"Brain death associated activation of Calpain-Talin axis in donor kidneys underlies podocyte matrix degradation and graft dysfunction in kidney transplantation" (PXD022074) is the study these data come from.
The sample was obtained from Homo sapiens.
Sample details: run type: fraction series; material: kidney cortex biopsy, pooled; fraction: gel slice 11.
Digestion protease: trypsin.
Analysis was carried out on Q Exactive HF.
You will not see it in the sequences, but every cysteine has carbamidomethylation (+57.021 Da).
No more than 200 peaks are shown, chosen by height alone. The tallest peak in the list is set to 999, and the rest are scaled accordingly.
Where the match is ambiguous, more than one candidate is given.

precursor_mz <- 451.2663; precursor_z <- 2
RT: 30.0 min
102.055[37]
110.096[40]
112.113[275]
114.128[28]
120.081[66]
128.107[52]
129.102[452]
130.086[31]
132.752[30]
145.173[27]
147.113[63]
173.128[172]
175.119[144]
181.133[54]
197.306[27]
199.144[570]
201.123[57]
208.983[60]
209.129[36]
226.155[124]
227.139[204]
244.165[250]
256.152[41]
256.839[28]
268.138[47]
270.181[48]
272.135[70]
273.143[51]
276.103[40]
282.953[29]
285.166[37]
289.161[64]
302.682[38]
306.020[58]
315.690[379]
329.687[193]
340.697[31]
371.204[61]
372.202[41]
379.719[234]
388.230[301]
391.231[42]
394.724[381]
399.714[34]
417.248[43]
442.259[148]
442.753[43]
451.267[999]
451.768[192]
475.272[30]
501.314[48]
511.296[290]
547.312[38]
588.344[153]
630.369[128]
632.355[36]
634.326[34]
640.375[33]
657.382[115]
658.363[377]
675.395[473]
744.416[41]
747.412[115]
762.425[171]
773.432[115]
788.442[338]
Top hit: [Delta:H(2)C(2)]-LSQRFPK
Estimated confidence: doubtful
Other candidates: none
What each peak is: 112.113 -> a1; 120.081 -> imm. F; 129.102 -> y1-H2O; 130.086 -> y1-NH3; 147.113 -> y1; 199.144 -> a2; 209.129 -> b2-H2O; 226.155 -> y2-H2O; 227.139 -> b2; 244.165 -> y2; 256.152 -> b4++; 285.166 -> int. QR; 329.687 -> b5++; 391.231 -> y3; 442.259 -> precursor-H2O++; 442.753 -> precursor-NH3++; 451.267 -> precursor++; 451.768 -> precursor++ iso1; 511.296 -> b4; 630.369 -> a5; 658.363 -> b5; 675.395 -> y5; 744.416 -> y6-H2O; 762.425 -> y6